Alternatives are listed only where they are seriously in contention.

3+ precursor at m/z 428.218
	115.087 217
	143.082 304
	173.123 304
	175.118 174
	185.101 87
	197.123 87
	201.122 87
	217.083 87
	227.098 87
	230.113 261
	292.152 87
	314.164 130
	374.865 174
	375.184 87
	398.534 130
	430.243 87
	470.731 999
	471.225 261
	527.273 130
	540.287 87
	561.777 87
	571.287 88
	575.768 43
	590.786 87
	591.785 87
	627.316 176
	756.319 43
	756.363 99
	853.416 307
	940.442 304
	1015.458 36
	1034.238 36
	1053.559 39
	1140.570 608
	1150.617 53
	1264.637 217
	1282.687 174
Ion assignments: 470.731 y8 2+, 1140.570 y10, 853.416 y7, 143.082 b2, 940.442 y8, 230.113 b3, 115.087 a2, 627.316 y5, 175.118 y1, 314.164 y5 2+, 527.273 b6, 756.363 y6, 201.122 internal SL, 217.083 internal ES, 540.287 y4, 561.777 y10-H2O 2+
Proposed sequence: AASLSPESHLDR, probability 0.99
Modified residues: none; Formula: C53H87N17O20; Monoisotopic mass: 1281.6313 Da; Backbone bonds with an ion: 8 of 11; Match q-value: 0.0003; Taxon: Cicer arietinum; Neutral mass: 1281.632 Da

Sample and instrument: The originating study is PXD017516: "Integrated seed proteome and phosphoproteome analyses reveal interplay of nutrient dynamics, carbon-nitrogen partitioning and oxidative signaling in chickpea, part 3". The sample under study is from Cicer arietinum. Digested with trypsin. The data come from TripleTOF 6600.